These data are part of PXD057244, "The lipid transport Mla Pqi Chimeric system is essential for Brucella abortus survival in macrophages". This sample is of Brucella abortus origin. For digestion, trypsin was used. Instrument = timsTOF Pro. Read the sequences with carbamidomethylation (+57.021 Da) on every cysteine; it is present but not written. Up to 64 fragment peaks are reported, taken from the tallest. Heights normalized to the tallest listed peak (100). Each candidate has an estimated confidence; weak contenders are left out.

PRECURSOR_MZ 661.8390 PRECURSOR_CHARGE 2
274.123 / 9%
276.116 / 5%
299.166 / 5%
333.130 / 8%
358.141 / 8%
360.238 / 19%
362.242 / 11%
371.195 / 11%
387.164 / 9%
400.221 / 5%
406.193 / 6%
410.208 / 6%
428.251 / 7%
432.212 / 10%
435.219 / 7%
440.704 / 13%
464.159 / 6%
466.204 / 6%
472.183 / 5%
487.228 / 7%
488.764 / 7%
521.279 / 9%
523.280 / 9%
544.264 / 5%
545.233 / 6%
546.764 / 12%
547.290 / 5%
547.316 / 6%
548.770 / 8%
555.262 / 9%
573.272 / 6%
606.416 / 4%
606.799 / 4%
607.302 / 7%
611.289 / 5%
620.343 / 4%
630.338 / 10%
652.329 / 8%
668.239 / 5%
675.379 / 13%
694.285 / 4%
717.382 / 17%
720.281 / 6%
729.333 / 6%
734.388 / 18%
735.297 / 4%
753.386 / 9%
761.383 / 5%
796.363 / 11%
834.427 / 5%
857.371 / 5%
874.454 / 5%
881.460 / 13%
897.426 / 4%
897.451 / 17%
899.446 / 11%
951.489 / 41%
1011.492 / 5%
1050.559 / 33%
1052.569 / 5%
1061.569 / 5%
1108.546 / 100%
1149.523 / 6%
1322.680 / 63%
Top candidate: TIPNYNVM(ox)GVAK
How sure: near certain, 99%
Chemical formula: C58H95N15O18S
Calculated monoisotopic mass: 1321.6700 Da
Error: -5.0 ppm
Share of listed intensity explained: 31%
Protein's organism: Brucella abortus
Neutral mass: 1321.663 Da
Stretches of unproven order: T1-I2, M8-K12
Identified fragments: 521.279 is y5, 620.343 is y6, 734.388 is y7, 897.451 is y8, 1011.492 is y9, 1108.546 is y10, 1322.680 is prec